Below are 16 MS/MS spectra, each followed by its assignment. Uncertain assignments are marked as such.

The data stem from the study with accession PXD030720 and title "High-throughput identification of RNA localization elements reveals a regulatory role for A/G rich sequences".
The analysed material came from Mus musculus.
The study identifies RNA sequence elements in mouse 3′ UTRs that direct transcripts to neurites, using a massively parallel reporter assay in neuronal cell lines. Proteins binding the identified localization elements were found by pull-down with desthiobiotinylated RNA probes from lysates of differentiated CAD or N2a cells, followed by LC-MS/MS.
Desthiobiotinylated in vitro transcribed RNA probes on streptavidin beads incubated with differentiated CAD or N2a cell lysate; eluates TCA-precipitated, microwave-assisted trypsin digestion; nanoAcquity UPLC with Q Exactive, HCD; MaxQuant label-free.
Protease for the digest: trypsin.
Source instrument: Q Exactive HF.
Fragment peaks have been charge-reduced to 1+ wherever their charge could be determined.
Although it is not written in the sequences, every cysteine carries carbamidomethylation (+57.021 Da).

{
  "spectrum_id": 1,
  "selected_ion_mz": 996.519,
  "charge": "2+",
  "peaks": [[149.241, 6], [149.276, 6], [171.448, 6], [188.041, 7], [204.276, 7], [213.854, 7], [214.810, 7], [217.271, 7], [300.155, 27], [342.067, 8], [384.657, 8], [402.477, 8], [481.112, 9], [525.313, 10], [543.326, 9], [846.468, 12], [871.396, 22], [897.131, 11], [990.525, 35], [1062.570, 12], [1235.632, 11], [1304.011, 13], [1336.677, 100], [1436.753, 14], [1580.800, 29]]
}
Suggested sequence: IADIGSVTSSASGPPQYITK (0.90)
Species: Mus musculus; Precursor neutral mass: 1991.023 Da
Ions assigned:
1336.677 y13
990.525 y9
300.155 b3
846.468 y7
1235.632 y12

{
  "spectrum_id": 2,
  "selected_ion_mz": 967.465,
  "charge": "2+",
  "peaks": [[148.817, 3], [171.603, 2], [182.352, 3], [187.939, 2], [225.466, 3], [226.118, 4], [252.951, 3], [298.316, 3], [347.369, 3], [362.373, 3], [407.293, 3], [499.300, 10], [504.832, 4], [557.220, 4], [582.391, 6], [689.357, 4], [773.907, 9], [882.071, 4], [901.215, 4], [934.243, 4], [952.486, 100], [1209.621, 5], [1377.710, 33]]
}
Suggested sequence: ESGDPAPAGSIPPSGDGVAPR (0.60)
Precursor neutral mass: 1932.915 Da
Ions assigned:
952.486 y10
1377.710 y15
499.300 y5
1209.621 y13
689.357 y15^2+
557.220 b6
226.118 int PAG

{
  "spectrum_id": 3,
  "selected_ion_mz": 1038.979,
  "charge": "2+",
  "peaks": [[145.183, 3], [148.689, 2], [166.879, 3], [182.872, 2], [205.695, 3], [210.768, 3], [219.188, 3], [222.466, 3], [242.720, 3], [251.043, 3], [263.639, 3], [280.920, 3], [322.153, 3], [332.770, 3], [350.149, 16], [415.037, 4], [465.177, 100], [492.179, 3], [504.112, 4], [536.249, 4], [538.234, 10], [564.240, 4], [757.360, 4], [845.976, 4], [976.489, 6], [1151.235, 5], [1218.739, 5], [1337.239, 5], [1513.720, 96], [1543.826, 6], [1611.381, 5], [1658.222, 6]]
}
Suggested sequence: YWDVPPPGFEHITPMQY (0.85)
Species: Mus musculus; Precursor neutral mass: 2075.943 Da
Ions assigned:
465.177 b3
1513.720 y13
350.149 b2
538.234 y4
757.360 y13^2+
564.240 b4
536.249 a4
322.153 a2

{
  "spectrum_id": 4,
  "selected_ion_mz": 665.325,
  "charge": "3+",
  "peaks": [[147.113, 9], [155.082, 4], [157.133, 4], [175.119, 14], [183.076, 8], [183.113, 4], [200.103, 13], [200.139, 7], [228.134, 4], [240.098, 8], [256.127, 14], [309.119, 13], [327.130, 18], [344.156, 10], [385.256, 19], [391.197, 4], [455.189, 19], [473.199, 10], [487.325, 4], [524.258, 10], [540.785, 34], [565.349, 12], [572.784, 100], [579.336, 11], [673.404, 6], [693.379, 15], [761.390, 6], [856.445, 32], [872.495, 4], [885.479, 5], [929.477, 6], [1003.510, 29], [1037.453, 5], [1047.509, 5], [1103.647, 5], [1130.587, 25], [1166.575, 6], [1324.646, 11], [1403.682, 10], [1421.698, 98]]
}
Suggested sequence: ESQQVPGTYFYNGHPIR picked at isotope +1 (0.99)
Species: Mus musculus; Precursor neutral mass: 1992.953 Da (M+1 peak)
Ions assigned:
1421.698 y12
856.445 y7
1003.510 y8
385.256 y3
455.189 b4-H2O
327.130 b3-H2O
693.379 y6
175.119 y1
256.127 int PGT
1324.646 y11
579.336 y5
473.199 b4
344.156 int SQQ
1403.682 y12-H2O
200.139 int QV-CO
1166.575 y9
228.134 int QV
155.082 int PG

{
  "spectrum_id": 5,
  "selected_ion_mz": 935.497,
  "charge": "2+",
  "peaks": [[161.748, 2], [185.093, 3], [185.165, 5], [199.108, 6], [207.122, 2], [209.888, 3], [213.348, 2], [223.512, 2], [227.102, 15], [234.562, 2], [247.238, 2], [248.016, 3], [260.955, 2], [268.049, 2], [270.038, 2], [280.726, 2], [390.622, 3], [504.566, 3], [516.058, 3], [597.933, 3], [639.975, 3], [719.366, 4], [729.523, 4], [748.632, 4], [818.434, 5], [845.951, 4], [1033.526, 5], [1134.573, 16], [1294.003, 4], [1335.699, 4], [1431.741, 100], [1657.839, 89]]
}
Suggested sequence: VIPEPSLTSQTVQEVSR (0.90)
Species: Mus musculus; Precursor neutral mass: 1868.979 Da
Ions assigned:
1431.741 y13
1657.839 y15
1134.573 y10
227.102 int PE
199.108 int PE-CO
185.165 a2
1033.526 y9
818.434 y7
185.093 int PS

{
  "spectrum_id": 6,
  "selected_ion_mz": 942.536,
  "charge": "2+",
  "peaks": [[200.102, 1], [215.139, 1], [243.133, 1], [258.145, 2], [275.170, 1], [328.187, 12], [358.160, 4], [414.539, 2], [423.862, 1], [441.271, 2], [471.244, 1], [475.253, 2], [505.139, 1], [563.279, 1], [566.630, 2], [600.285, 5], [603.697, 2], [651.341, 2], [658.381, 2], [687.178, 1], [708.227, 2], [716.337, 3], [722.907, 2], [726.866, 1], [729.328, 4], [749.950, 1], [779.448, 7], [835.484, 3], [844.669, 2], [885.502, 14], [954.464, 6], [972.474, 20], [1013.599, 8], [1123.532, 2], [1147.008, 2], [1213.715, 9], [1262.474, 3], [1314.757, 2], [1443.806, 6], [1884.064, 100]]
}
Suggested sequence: none found
Precursor neutral mass: 1883.057 Da

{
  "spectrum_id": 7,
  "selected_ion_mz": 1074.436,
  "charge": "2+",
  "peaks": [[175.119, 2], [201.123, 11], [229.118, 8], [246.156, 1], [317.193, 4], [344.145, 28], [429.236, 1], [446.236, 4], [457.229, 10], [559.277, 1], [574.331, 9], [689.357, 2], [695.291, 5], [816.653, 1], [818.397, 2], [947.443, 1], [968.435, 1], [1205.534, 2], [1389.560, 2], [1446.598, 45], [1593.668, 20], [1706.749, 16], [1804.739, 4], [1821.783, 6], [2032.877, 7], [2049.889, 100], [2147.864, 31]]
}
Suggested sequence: DIDLFGS[Phospho]DEEEEDKEAAR (0.98)
Species: Mus musculus; Precursor neutral mass: 2146.857 Da
Ions assigned:
1446.598 y13-H3PO4
2147.864 precursor
344.145 b3
1593.668 y14-H3PO4
1706.749 y15-H3PO4
201.123 a2
457.229 b4
574.331 y5
229.118 b2
1821.783 y16-H3PO4
695.291 y12-H3PO4^2+
317.193 y3
446.236 y4
1804.739 y15
689.357 y6
175.119 y1
1205.534 y10
818.397 y7
429.236 a4
947.443 y8
246.156 y2

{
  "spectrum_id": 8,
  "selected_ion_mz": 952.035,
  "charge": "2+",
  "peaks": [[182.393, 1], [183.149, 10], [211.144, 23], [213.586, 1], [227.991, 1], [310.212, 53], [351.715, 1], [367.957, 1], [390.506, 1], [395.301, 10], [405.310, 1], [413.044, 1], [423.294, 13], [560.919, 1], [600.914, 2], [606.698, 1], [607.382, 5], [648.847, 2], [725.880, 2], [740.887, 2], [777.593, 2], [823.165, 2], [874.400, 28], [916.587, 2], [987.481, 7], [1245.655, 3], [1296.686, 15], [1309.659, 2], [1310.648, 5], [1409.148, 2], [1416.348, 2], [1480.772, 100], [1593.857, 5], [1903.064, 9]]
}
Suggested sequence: PLVLPSPLVIPGSNSQER (0.90)
Species: Mus musculus; Precursor neutral mass: 1902.055 Da
Ions assigned:
1480.772 y14
310.212 b3
874.400 y8
211.144 b2
1296.686 y12
423.294 b4
183.149 a2
395.301 a4
1903.064 precursor
987.481 y9
607.382 b6
1593.857 y15
648.847 y12^2+
740.887 y14^2+
916.587 b9

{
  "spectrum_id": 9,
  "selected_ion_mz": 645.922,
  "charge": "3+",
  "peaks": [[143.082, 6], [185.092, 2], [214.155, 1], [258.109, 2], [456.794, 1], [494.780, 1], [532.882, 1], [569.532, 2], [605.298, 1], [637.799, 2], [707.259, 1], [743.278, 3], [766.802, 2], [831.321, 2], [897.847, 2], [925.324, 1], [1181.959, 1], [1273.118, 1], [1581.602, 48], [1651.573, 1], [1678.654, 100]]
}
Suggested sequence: AADPPAENSSAPEAEQGGAE with a calcium ion in place of two protons (+37.947 Da) (unlocalised) (0.40)
Precursor neutral mass: 1934.744 Da
Ions assigned:
1678.654 y17
1581.602 y16
143.082 b2
258.109 b3
925.324 y9

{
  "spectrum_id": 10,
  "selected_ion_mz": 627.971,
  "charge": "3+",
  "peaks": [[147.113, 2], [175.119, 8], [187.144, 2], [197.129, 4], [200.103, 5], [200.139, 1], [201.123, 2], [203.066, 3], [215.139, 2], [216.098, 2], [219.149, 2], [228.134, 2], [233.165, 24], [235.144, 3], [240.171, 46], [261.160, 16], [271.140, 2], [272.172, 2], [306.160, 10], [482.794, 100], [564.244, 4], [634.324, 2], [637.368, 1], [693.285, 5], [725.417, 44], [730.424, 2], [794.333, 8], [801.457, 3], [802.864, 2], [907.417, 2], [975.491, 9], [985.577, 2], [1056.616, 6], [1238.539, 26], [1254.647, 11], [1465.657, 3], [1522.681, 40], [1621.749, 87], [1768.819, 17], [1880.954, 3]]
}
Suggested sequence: LFVGNLPPDITEEEMR plus a sodium ion in place of a proton (+21.982 Da), site not determined (0.90)
Species: Mus musculus; Precursor neutral mass: 1880.891 Da
Ions assigned:
1621.749 y14
1522.681 y13
1238.539 y10
233.165 a2
1768.819 y15
261.160 b2
306.160 y2
975.491 b9
794.333 y6
175.119 y1
693.285 y5
564.244 y4
197.129 int IT-H2O
1465.657 y12
271.140 int VGN
802.864 y14-NH3^2+
907.417 y7
215.139 int IT
228.134 int NL
187.144 int IT-CO
200.139 int NL-CO

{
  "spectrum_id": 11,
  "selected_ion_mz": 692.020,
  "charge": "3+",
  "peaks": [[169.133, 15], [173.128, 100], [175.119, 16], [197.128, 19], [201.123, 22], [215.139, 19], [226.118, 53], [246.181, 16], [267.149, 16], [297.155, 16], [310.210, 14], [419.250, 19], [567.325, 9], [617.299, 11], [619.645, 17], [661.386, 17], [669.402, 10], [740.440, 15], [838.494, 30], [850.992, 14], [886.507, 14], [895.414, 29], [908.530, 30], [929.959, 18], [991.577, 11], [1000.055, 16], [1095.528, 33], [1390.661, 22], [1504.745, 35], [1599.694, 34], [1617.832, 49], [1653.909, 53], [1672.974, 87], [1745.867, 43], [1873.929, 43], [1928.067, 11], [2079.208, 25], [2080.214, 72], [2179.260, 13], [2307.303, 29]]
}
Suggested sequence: SLQELLSAHSLSSW[Dioxidation]GAEVK (0.35)
Precursor neutral mass: 2073.038 Da
Ions assigned:
173.128 a2
1745.867 y16
1873.929 y17
1095.528 y10
895.414 y8
1390.661 y13
201.123 b2
246.181 y2

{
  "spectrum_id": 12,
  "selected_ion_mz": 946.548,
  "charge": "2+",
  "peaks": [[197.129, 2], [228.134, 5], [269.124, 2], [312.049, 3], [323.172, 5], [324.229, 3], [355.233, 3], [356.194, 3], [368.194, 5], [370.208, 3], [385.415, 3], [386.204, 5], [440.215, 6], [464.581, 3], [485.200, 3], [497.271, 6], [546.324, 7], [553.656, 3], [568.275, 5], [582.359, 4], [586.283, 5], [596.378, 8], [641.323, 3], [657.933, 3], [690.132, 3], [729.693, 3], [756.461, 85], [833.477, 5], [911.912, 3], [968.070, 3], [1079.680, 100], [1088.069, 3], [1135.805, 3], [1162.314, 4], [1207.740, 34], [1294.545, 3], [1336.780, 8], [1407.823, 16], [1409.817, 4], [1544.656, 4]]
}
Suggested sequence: VQGTVAEGAPIIPISAQLK (0.90)
Precursor neutral mass: 1891.081 Da
Ions assigned:
1079.680 y10
756.461 y7
1207.740 y12
1407.823 y14
1336.780 y13
546.324 y5
497.271 int PISAQ
386.204 b4
368.194 b4-H2O
228.134 b2
324.229 int PII

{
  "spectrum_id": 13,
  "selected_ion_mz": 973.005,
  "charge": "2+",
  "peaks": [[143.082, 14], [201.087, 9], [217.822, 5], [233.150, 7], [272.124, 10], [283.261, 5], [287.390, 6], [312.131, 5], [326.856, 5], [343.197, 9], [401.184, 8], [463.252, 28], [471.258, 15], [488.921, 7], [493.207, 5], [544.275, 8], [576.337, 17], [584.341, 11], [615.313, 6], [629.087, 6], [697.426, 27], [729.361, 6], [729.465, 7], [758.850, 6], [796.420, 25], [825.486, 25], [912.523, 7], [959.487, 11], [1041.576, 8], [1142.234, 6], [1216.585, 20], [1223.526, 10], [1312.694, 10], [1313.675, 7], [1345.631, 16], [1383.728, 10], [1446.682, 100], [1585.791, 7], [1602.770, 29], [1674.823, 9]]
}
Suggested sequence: KAAAELLQSQGSQAGGSQTL (0.90)
Species: Mus musculus; Precursor neutral mass: 1943.995 Da
Ions assigned:
697.426 b7
825.486 b8
471.258 b5
584.341 b6
1312.694 b13
272.124 int AAE
1383.728 b14
343.197 y3-H2O
1674.823 y17
544.275 y6-H2O
1585.791 y16-H2O
233.150 y2
912.523 b9
615.313 y7-H2O

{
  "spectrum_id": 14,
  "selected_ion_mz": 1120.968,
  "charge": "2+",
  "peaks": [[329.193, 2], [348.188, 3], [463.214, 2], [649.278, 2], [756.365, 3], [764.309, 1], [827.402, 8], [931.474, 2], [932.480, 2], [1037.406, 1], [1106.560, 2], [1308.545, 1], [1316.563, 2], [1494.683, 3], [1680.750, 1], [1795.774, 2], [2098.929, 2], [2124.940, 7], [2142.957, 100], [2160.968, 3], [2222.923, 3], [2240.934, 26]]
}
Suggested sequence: TARPNSEAPLS[Phospho]GSEDADDSNK (0.85)
Species: Mus musculus; Precursor neutral mass: 2239.921 Da
Ions assigned:
2240.934 precursor
827.402 b8
348.188 y3
756.365 b7
1494.683 b15-H3PO4
463.214 y4
1316.563 y13-H3PO4
649.278 y6
329.193 b3
1795.774 b18-H3PO4
1106.560 b11-H3PO4
764.309 y7
1037.406 y10
1680.750 b17-H3PO4

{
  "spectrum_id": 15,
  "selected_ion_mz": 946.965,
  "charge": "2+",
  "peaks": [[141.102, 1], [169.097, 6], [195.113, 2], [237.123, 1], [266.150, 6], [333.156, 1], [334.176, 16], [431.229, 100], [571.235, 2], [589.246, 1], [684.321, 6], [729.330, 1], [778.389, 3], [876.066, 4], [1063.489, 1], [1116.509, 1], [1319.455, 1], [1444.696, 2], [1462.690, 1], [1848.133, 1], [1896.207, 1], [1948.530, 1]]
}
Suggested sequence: FGQAATMEGIGAIGGTPPAF (0.90)
Species: Mus musculus; Precursor neutral mass: 1891.915 Da
Ions assigned:
431.229 y4
334.176 y3
266.150 int PPA
169.097 int PA
195.113 int PP
1444.696 b16-H2O
333.156 b3
1063.489 b11
141.102 int PA-CO
1462.690 b16
237.123 y2
1116.509 b12-H2O

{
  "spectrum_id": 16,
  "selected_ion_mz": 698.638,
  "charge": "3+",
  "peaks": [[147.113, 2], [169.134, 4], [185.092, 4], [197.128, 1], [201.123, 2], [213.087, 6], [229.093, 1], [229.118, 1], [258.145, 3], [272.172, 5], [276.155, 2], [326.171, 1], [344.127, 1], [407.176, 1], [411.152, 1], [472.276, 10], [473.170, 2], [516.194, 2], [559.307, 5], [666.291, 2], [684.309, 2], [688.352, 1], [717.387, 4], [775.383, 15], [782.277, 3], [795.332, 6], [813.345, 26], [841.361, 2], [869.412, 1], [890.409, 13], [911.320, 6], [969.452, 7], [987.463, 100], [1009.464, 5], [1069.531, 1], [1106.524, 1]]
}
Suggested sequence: ASLS[Phospho]PMDEPVPDSESPVEK (0.85); alternatively AS[Phospho]LSPMDEPVPDSESPVEK (0.10)
The doubt is over which residue is modified.
Species: Mus musculus; Precursor neutral mass: 2092.892 Da
Ions assigned (best match):
987.463 y9
813.345 b8-H3PO4
775.383 y7
890.409 y8
472.276 y4
969.452 y9-H2O
911.320 b8
213.087 int PD
559.307 y5
1009.464 b10-H3PO4
169.134 int PV-CO
185.092 int SP
258.145 y2-H2O
782.277 b7
147.113 y1
473.170 int PMDE
276.155 y2
516.194 int PDSES
201.123 int SL
344.127 int PMD
229.118 int VE
1106.524 b11-H3PO4
197.128 int PV
688.352 y6
326.171 int EPV